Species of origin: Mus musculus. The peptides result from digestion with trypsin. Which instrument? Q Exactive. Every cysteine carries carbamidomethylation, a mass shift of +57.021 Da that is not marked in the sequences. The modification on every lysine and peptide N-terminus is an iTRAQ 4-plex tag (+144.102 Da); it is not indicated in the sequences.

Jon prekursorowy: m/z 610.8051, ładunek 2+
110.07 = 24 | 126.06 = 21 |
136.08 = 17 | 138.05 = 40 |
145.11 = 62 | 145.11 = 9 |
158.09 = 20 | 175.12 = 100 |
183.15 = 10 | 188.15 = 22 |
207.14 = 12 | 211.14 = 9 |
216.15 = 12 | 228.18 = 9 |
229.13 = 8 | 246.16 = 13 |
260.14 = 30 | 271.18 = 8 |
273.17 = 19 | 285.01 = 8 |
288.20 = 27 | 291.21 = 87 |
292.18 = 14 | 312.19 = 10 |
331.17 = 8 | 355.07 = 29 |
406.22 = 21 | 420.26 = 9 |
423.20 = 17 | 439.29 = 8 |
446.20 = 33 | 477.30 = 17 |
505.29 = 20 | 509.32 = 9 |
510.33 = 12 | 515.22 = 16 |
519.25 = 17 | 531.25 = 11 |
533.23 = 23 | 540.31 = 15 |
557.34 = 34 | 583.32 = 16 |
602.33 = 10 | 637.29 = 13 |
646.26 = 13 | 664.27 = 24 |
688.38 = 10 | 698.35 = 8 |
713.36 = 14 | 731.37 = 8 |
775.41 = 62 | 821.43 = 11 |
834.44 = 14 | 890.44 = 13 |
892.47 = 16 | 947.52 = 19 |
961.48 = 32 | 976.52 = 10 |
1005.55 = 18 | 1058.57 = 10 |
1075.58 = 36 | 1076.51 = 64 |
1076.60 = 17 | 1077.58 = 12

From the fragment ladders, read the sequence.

At charge 2+, a precursor m/z of 610.8051 gives a neutral mass of 1219.596 Da.

y fragments, read from the C-terminus, starting with one water and one proton (19.018):
y1 175.12: +156.10 = R
y2 246.16: +71.04 = A
y(n) 557.34: +311.18 = an unread stretch
y(n) 688.38: +131.04 = M
y(n) 775.41: +87.03 = S
y(n) 890.44: +115.03 = perhaps D
y(n) 961.48: +71.04 = A
Last y ion to whole peptide (MH+): 259.12 = D with the terminal +144.10

b series, read from the N-terminus, beginning at a proton (1.007):
b1 260.14: +259.13 = D with the terminal +144.10
b2 331.17: +71.03 = A
b3 446.20: +115.03 = perhaps D
b4 533.23: +87.03 = S
b5 664.27: +131.04 = M

From these steps alone: DA[115.03]SM[311.18]AR.

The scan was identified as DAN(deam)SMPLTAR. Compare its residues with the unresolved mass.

N(deam) accounts for the 115.03 gap (calc. 115.027).
PLT accounts for the 311.18 gap (calc. 311.185).
The whole peptide comes to 1219.599 Da, against 1219.596 measured.

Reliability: confident
Peaks accounted for:
145.11	cleaved tag
158.09	y1-17
175.12	y1
229.13	y2-17
246.16	y2
260.14	b1
312.19	PLT internal
331.17	b2
446.20	b3
515.22	b4-18
533.23	b4
540.31	y5-17
557.34	y5
646.26	b5-18
664.27	b5
688.38	y6
775.41	y7
890.44	y8
961.48	y9